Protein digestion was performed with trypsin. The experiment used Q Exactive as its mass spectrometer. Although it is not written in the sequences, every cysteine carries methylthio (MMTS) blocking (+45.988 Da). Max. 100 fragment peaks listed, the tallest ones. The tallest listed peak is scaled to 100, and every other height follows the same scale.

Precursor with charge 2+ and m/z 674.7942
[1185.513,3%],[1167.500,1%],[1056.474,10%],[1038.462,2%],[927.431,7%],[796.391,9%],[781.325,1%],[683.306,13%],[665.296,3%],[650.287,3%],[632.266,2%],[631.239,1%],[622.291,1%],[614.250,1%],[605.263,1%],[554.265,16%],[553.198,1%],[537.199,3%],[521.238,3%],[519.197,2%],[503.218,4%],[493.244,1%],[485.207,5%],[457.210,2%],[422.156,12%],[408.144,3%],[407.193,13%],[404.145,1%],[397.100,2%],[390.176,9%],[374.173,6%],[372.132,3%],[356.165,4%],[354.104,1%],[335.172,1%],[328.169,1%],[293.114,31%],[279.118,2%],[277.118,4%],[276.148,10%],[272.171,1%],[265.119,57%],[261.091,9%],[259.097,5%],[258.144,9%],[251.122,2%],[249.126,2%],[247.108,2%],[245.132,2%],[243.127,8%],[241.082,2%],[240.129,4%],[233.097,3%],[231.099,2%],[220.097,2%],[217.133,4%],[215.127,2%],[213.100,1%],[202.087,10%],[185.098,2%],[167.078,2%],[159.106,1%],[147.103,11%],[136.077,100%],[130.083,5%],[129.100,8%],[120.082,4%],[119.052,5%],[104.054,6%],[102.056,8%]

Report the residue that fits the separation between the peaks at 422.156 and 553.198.
The match is methionine (M): gap 131.042, residue mass 131.040.

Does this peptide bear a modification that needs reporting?
Negative.

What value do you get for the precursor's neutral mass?
Multiplying (m/z − 1.00728) by 2 gives a neutral mass of 1347.574 Da.

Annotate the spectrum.
y3 +MEK (407.193); y4 +F (554.265); y5 +E (683.306); y6 +I (796.391); y7 +M (927.431); y8 +E (1056.474); y9 +E (1185.513); b2 +YE (293.114); b3 +E (422.156); b4 +M (553.198); y2-H2O (258.144); y5-H2O (665.296); y8-H2O (1038.462); y9-H2O (1167.500); b3-H2O (404.145); a2 (265.119); internal EM-CO (233.097); internal MI (245.132); internal FM-CO (251.122); internal EM (261.091); internal EF (277.118); internal FM (279.118); internal EMI-H2O (356.165); internal EMI (374.173); internal EEMI (503.218); internal EFME (537.199); imm(E) (102.056); imm(M) (104.054); imm(F) (120.082); imm(Y) (136.077)

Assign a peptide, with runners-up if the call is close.
YEEMIEFMEK
Probability correct: 99%

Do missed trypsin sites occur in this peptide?
None present.

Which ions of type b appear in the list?
b2, b3 and b4.